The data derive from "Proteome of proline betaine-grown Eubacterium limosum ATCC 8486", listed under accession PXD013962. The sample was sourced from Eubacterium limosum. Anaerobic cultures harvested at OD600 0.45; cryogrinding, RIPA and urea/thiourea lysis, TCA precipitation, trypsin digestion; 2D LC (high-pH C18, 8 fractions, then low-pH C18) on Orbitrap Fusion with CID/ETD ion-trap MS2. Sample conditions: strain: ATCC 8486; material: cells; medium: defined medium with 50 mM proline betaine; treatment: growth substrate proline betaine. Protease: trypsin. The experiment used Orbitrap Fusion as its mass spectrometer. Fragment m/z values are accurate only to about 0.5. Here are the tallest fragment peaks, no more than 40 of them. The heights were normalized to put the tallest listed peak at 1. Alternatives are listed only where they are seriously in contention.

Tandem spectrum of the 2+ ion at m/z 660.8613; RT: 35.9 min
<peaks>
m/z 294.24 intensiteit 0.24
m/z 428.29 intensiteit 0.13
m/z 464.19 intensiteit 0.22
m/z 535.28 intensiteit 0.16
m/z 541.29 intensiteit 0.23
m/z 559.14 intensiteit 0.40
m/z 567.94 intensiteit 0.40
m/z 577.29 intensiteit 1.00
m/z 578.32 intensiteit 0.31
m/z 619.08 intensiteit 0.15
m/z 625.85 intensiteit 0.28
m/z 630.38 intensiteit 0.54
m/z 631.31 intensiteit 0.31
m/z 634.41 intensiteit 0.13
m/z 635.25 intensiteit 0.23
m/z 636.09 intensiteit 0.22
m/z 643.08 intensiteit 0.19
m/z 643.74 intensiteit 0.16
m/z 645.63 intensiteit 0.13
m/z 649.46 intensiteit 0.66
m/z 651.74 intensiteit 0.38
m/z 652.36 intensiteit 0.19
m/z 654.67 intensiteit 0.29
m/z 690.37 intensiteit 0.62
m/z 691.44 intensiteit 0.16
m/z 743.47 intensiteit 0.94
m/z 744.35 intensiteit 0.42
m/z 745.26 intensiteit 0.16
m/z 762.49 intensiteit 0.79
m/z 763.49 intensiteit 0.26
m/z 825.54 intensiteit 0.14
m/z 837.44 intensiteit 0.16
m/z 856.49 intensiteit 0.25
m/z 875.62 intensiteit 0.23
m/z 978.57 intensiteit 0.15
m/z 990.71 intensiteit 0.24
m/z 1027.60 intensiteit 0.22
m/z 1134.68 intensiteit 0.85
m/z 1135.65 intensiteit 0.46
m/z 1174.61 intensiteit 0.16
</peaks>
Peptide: SVGSDIINQIFK, 99%
Formula: C59H97N15O19
Precursor mass error: -0.4 ppm
Bonds covered: 8 of 11
Precursor neutral mass: 1319.708 Da
Order taken from the database: S1-V2, G3-S4, Q9-I10
Fragment matches: 294.24 [y2], 428.29 [b5-H2O], 535.28 [y4], 541.29 [b6-H2O], 567.94 [y10(2+)], 649.46 [y5], 651.74 [prec-H2O(2+)], 762.49 [y6], 763.49 [y6 iso1], 875.62 [y7], 990.71 [y8], 1027.60 [b10], 1134.68 [y10], 1135.65 [y10 iso1], 1174.61 [b11]